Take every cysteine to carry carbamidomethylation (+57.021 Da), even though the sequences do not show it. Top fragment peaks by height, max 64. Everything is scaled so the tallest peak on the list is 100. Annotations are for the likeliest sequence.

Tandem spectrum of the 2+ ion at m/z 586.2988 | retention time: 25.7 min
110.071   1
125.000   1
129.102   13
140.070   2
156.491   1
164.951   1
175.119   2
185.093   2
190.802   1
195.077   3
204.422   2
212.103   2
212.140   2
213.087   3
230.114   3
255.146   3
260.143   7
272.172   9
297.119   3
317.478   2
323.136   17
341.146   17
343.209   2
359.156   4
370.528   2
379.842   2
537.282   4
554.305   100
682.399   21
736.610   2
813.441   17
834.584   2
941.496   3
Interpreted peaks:
175.119 y(1) +R
272.172 y(2) +P
343.209 y(3) +A
554.305 y(5) +PN
682.399 y(6) +K
813.441 y(7) +M
941.496 y(8) +Q
359.156 b(3) +ETQ
255.146 y(2)-17
537.282 y(5)-17
213.087 b(2)-18
341.146 b(3)-18
212.103 int(PN)
230.114 int(TQ)
260.143 int(MK)
Peptide: ETQMKPNAPR
Match confidence: 0.99
Modified residues: none
Elemental formula: C48H82N16O16S
Theoretical neutral mass: 1170.5815 Da
Precursor mass error: +1.3 ppm
Share of listed intensity explained: 77%
Bond coverage: 7 of 9
Source protein: Interleukin-27 receptor subunit alpha (IL27RA, Q6UWB1)
Location: 123-132
Residues the ladder does not order: E1-T2, P6-N7

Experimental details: The specimen is from Homo sapiens. The technique used to fragment the peptides was HCD.